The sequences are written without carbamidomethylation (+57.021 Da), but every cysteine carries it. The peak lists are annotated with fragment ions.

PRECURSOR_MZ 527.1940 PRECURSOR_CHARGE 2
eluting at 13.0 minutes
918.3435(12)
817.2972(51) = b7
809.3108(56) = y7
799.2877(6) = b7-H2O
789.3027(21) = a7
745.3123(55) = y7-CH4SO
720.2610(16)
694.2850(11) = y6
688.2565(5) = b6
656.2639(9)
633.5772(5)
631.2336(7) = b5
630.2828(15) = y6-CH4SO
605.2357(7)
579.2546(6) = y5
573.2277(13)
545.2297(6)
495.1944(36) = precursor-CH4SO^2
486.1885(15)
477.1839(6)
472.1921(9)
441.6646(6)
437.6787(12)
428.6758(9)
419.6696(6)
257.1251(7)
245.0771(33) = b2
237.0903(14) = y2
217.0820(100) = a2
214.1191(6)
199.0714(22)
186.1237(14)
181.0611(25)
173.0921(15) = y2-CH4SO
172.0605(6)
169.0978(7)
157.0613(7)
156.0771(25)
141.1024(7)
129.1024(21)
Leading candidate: DEDDRGEM[Oxidation]A, almost certain
Mods: oxidation on M8; Elemental formula: C38H60N12O21S; Monoisotopic mass: 1052.3717 Da; Bond coverage: 6 of 8; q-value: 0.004; Observed mass: 1052.373 Da; Order taken from the database: D1-E2, M8-A9

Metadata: The digest was prepared with Asp-N. The spectra come from Orbitrap Exploris 480, and fragmentation was by HCD.